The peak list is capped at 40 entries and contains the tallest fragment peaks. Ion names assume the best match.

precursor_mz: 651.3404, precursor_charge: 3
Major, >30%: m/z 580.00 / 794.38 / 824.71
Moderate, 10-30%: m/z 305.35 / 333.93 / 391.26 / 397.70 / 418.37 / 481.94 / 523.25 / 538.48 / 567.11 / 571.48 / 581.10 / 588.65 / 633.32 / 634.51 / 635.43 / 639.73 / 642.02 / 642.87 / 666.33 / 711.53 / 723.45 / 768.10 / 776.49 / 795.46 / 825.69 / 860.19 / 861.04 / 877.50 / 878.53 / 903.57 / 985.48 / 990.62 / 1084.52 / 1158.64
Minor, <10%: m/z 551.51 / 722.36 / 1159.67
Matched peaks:
y4	418.37
y7	776.49
y8	877.50
y9	990.62
y11	1158.64
y11++	580.00
b4	567.11
b5	666.33
b5++	333.93
b6	794.38
b6++	397.70
b8++	481.94
b9++	538.48
b12++	711.53
b13++	768.10
b14++	824.71
b15++	860.19
b16++	903.57
b6 isotope	795.46
y8 isotope	878.53
y11 isotope	1159.67
Likeliest peptide: HWNEVQPALTNMILASK, probability 99%
Modified residues: none; Molecular formula: C87H138N24O25S; Theoretical neutral mass: 1950.9986 Da; Mass error: +0.4 ppm; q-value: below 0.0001; Neutral mass: 1950.999 Da

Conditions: Organisms in this study: Bathymodiolus thermophilus and Bathymodiolus azoricus. Experimental condition: material: gill tissue. Digested with trypsin. The fragment scans are low resolution (about ±0.5 m/z).